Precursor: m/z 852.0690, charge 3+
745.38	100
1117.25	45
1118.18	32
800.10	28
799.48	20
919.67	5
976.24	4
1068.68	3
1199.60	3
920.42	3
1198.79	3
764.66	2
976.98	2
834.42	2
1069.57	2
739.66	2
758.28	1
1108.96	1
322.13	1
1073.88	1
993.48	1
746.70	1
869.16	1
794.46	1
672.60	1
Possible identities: unknown

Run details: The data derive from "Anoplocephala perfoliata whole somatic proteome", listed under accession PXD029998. The sample analysed here came from Anoplocephala perfoliata. Worms homogenised in phosphate buffer with Triton X-100 and protease inhibitors; 100,000 g soluble fraction, TCA/acetone precipitated, 12.5% 1D SDS-PAGE, Coomassie, 10 bands per lane, in-gel trypsin digestion; UltiMate 3000 nanoLC with Orbitrap Fusion MS/MS. Sample details: material: whole adult worms, somatic protein; extract: soluble cytosolic protein (100,000 g supernatant). The proteins were cleaved with trypsin. For these measurements the instrument was Orbitrap Fusion. Fragment masses are of low resolution, good to about 0.5 m/z.